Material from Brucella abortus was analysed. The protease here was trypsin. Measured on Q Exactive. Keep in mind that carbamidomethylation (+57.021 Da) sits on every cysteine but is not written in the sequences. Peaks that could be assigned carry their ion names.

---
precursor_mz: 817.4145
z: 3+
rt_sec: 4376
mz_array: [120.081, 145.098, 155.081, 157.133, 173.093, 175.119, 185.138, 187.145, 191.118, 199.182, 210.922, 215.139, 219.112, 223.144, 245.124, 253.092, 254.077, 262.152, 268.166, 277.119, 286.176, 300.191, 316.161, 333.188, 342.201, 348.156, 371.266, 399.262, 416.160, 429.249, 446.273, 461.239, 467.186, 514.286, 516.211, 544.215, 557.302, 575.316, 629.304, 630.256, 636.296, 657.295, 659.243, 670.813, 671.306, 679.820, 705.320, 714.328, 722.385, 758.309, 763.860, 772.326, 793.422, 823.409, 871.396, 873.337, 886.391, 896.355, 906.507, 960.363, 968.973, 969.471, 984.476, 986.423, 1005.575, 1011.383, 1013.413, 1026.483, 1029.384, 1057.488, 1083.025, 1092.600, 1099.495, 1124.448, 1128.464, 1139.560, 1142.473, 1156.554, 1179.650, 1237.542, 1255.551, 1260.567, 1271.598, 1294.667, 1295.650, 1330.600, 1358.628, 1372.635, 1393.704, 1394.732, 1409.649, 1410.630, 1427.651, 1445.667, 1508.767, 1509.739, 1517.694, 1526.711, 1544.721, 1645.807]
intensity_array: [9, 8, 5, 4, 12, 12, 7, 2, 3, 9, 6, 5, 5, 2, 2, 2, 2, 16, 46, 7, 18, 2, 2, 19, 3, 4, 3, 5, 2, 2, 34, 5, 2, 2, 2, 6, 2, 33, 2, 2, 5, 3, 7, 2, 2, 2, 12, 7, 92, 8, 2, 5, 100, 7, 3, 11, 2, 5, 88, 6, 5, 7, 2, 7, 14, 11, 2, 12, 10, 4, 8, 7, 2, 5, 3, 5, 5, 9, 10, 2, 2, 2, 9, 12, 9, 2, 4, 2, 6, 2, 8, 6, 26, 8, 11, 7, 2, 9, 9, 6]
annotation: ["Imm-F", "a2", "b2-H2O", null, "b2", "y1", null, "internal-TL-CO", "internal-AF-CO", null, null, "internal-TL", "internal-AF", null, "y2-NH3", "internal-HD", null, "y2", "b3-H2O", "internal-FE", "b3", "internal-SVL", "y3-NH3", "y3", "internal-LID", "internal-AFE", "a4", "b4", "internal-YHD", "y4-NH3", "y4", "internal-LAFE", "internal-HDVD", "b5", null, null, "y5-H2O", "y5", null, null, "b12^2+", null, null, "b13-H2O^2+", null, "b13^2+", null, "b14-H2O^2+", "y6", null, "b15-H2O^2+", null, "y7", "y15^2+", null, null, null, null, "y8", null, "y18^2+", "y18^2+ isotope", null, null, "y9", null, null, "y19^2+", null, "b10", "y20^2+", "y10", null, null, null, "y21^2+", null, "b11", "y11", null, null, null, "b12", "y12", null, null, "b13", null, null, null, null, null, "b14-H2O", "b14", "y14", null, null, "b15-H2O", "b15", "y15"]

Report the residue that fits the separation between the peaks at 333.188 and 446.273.
A gap of 113.085 fits leucine or isoleucine (L/I), residue mass 113.084.

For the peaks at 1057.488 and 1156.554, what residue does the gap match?
Here the gap is 99.066, a match for valine (V) with its residue mass of 99.068.

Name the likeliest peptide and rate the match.
ATLIDGAYHDVDSSVLAFEIASR
Reliability: very strong